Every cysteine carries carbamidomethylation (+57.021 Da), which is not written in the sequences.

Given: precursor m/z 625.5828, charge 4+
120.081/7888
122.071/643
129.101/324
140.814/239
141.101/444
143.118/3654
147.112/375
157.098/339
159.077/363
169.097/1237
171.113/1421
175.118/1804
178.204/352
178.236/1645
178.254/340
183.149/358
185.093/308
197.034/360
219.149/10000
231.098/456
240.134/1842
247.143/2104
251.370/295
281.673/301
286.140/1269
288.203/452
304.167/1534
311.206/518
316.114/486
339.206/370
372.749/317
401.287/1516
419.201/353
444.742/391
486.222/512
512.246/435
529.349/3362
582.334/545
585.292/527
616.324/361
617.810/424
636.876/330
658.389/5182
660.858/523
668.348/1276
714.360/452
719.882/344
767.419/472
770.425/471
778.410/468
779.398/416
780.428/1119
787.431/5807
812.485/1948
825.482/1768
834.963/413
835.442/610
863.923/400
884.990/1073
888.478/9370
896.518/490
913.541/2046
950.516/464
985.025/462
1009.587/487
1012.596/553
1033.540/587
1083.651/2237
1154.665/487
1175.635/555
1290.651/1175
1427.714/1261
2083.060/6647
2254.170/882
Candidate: FVGIDAEVIKHDSSITEEQLLR
How sure: 0.99
Mass error: +0.2 ppm | Protein: methenyltetrahydrofolate cyclohydrolase (LOC113503426, A0A7E5WKH7) | Protein positions: 92-113 | Taxon: Trichoplusia ni | Neutral mass: 2498.302 Da | Order taken from the database: F1-V2, D5-I9, S13-I15
Labelled peaks: 120.081 -> immonium F, 129.101 -> int(VG-CO), 143.118 -> int(GI-CO), 157.098 -> int(VG), 171.113 -> int(GI), 175.118 -> y1+, 219.149 -> a2+, 231.098 -> int(TE), 247.143 -> b2+, 286.140 -> int(GID), 288.203 -> y2+, 304.167 -> b3+, 316.114 -> int(DAE), 401.287 -> y3+, 444.742 -> y7++, 529.349 -> y4+, 658.389 -> y5+, 714.360 -> y12++, 778.410 -> y13++, 787.431 -> y6+, 888.478 -> y7+, 1175.635 -> y10+, 1290.651 -> y11+, 1427.714 -> y12+, 2083.060 -> y18+

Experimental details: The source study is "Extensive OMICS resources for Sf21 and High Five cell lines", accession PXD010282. The study's record names Spodoptera frugiperda and Trichoplusia ni. The sample: strain: High Five; material: cells; extract: tryptic peptides, high pH reversed-phase prefractionated; method: MaxQuant Andromeda peak list, HCD FTMS. Cleaved with trypsin. Processing: isotope clusters collapsed and converted to charge 1; other peaks left as measured.